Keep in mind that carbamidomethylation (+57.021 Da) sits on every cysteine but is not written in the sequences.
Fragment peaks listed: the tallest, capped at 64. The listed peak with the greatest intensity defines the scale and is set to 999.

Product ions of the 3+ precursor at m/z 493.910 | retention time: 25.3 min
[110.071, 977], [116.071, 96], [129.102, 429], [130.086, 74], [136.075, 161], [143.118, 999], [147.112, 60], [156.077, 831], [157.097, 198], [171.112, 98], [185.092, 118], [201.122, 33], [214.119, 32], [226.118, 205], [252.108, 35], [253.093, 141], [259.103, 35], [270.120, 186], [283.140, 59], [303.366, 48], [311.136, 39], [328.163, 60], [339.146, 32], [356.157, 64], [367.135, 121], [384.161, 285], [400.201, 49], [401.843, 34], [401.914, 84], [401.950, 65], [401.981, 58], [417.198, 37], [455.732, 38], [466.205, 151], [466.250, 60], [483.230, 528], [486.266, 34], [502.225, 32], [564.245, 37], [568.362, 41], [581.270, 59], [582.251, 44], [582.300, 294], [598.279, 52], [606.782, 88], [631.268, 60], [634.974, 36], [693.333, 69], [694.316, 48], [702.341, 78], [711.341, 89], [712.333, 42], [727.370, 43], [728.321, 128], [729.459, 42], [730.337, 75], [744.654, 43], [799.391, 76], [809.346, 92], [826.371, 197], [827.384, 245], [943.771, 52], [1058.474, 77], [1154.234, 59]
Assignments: {"110.071": "Imm-H", "143.118": "a2+", "156.077": "y1+", "157.097": "int. PS-CO", "171.112": "b2+", "185.092": "int. PS", "214.119": "int. VN", "252.108": "y2-H2O+", "253.093": "y2-NH3+", "259.103": "int. SGN", "270.120": "y2+", "283.140": "y5-NH3++", "328.163": "int. VNN", "356.157": "int. PSGN", "367.135": "y3-NH3+", "384.161": "y3+", "466.205": "y4-NH3+", "483.230": "y4+", "582.300": "y5+", "606.782": "y11++", "693.333": "y6-H2O+", "694.316": "y6-NH3+", "711.341": "y6+", "809.346": "y7-NH3+", "826.371": "y7+"}
Possible sequences:
- GLPSGNKDEVVNNH, 0.99
Mods: none | Monoisotopic mass: 1478.7114 Da | Matched intensity: 66% | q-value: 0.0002 | Source protein: RNA helicase (A0A3Q0KVF3) | Species: Schistosoma mansoni | Residues the ladder does not order: G1-L2, S4-K7

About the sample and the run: Sample: Schistosoma mansoni. Sample conditions: material: esophageal fragment of adult worm; time: adult, 45 days after mouse infection. Proteins were digested with trypsin. The experiment used Q Exactive HF as its mass spectrometer.